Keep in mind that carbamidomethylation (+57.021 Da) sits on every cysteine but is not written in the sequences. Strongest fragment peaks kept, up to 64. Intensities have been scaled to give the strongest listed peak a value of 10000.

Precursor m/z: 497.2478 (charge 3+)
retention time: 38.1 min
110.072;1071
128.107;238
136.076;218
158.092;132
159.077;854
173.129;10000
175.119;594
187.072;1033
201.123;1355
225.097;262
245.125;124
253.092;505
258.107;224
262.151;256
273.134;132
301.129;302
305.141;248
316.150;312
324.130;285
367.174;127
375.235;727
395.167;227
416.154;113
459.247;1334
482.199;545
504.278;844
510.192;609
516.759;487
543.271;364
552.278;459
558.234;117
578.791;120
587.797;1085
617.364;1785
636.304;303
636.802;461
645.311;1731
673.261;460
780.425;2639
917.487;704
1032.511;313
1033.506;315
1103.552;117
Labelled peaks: 175.119 = y1 +R, 262.151 = y2 +S, 375.235 = y3 +L, 504.278 = y4 +E, 617.364 = y5 +I, 780.425 = y6 +Y, 917.487 = y7 +H, 459.247 = y7++, 1032.511 = y8 +D, 516.759 = y8++, 1103.552 = y9 +A, 552.278 = y9++, 587.797 = y10++ +A, 645.311 = y11++ +D, 201.123 = b2 +SL, 316.150 = b3 +D, 158.092 = y1-NH3, 245.125 = y2-NH3, 543.271 = y9-H2O++, 578.791 = y10-H2O++, 636.304 = y11-H2O++, 636.802 = y11-NH3++, 173.129 = a2, 159.077 = internal-DA-CO, 187.072 = internal-DA, 225.097 = internal-DH-CO, 253.092 = internal-DH, 258.107 = internal-DAA, 273.134 = internal-HY-CO, 301.129 = internal-HY, 324.130 = internal-ADH, 395.167 = internal-AADH, 416.154 = internal-DHY, 110.072 = immonium H, 136.076 = immonium Y, 1033.506 = y8 M+1
What it could be:
1. SLDAADHYIELSR - 99%
Elemental formula: C64H100N18O23
Calculated mass: 1488.7209 Da
Precursor error: +0.5 ppm
Neutral mass: 1488.722 Da
Order taken from the database: S1-L2

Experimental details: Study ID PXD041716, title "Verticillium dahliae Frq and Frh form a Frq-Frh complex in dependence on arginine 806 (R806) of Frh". Taxon: Verticillium dahliae JR2. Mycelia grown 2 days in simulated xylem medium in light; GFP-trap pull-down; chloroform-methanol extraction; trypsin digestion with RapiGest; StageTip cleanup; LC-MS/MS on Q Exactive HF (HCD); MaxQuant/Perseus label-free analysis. Sample details: strain: JR2; material: mycelium; medium: simulated xylem medium (liquid); time: 2 days. Enzymatic digestion was performed using trypsin. Mass spectrometer: Q Exactive HF. Fragmentation method: HCD.